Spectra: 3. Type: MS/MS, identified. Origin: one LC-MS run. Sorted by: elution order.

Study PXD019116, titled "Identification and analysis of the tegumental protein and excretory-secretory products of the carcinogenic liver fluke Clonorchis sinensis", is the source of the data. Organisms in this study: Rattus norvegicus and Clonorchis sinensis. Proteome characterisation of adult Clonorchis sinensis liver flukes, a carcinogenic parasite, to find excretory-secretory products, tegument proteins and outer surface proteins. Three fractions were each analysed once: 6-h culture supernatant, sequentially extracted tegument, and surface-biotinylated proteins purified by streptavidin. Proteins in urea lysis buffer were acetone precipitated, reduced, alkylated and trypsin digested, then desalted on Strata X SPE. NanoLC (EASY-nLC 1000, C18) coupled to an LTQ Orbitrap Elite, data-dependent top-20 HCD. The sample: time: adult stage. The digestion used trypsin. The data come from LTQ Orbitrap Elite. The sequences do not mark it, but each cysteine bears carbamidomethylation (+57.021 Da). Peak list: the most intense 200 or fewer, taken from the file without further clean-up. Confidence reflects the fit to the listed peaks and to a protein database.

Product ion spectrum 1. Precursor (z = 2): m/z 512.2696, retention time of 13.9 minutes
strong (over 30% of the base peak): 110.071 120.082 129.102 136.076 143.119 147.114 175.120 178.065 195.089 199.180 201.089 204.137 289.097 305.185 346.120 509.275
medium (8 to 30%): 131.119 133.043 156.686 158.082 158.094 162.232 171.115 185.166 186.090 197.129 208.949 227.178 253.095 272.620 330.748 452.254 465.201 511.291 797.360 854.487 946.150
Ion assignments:
120.08,imm(F)
129.10,y1-H2O
133.04,imm(C(cam))
147.11,y1
199.18,a2
204.14,y2
227.18,b2
305.19,y3
346.12,int(CQG)
452.25,y4
509.28,y5
797.36,y7
Candidates, best first:
  LICQGFTGK: 0.95
Theoretical neutral mass: 1022.5219 Da

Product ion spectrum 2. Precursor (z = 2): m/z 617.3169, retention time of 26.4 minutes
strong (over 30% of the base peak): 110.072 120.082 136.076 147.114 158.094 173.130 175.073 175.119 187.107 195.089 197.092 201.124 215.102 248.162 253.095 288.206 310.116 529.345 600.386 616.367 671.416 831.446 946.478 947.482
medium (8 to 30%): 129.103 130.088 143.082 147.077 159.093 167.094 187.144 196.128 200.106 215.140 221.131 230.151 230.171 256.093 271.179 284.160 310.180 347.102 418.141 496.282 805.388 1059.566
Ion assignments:
147.08,a2
158.09,y1-NH3
175.07,b2
175.12,y1
271.18,y2-NH3
288.21,y2
347.10,int(DCA)
418.14,int(DCAA)
529.35,y4
600.39,y5
671.42,y6
831.45,y7
946.48,y8
947.48,y8 iso1
1059.57,y9
Candidates, best first:
  SSLDCAAQILR: 0.99
Theoretical neutral mass: 1232.6183 Da

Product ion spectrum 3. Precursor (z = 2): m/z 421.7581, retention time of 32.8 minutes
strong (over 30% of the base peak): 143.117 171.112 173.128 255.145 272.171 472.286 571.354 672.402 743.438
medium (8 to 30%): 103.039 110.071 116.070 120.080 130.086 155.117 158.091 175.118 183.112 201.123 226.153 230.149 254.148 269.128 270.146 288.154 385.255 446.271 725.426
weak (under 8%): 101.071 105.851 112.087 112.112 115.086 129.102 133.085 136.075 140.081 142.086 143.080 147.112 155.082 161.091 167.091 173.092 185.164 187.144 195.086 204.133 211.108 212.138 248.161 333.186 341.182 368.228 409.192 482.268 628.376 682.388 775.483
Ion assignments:
112.09,imm(R-NH3)
143.12,a2
155.08,int(AT-H2O)
158.09,y1-NH3
171.11,b2
173.09,int(AT)
173.13,int(TV-CO)
175.12,y1
183.11,int(TV-H2O)
201.12,int(TV)
254.15,b3-H2O
255.15,y2-NH3
270.15,int(TVS-H2O)
272.17,y2
288.15,int(TVS)
368.23,y3-NH3
385.26,y3
472.29,y4
672.40,y6
725.43,y7-H2O
743.44,y7
Candidates, best first:
  VATVSLPR: 0.95
Theoretical neutral mass: 841.5022 Da